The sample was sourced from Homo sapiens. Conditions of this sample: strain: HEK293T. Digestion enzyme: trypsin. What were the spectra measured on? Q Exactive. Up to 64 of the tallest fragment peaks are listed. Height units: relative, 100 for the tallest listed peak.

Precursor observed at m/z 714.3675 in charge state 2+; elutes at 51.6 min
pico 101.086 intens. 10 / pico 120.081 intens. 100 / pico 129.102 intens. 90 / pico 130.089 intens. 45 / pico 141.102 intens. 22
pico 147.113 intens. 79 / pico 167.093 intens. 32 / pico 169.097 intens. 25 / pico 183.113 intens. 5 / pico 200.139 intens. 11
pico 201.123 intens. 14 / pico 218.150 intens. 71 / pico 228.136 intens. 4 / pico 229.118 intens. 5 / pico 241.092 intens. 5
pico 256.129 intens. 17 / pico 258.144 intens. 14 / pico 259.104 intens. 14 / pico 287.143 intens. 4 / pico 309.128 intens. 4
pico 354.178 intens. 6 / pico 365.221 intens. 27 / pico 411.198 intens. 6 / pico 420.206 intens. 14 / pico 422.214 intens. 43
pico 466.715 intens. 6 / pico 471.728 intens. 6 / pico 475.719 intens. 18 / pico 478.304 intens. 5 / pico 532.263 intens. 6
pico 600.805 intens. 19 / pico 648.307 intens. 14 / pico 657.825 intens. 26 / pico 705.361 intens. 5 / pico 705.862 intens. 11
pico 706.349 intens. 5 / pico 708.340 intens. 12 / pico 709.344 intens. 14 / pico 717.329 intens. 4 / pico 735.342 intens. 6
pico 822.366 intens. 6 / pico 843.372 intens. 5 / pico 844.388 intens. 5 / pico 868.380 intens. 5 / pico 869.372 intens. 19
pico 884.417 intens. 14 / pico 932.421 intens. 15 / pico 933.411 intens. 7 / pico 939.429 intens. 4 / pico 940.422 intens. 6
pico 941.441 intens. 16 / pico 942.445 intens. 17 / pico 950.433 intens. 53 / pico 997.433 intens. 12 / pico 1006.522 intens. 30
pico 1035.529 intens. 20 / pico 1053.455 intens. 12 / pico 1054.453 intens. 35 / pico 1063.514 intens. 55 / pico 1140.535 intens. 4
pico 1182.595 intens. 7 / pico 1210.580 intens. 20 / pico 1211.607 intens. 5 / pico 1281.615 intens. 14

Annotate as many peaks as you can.
120.081 F immonium; 129.102 y1-H2O+; 147.113 y1+; 200.139 a2+; 201.123 y2-NH3+; 218.150 y2+; 228.136 b2+; 309.128 internal NH[Carbamidomethyl]; 365.221 y3+; 422.214 b3+; 466.715 b8-H2O++; 475.719 b8++; 478.304 y4+; 532.263 b9++; 600.805 y10++; 648.307 b5+; 657.825 y11++; 705.361 parent-H2O++; 705.862 parent-NH3++; 717.329 b6-H2O+; 735.342 b6+; 822.366 b7+; 932.421 b8-H2O+; 933.411 b8-NH3+; 950.433 b8+; 1006.522 y9+; 1063.514 b9+; 1182.595 y10-H2O+; 1210.580 b10+; 1281.615 b11+

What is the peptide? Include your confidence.
LNH[Carbamidomethyl]PESSQLFAK
Reliability: 0.90

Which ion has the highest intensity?
That peak, m/z 120.081, is F immonium: the immonium ion of phenylalanine.

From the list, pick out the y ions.
y1, y2, y3, y4, y9, y10 and y11.

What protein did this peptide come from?
Peroxisome proliferator-activated receptor gamma (PPARG, P37231), residues 451 to 462.

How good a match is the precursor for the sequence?
The error is 0.0 ppm, given a calculated m/z of 714.3675.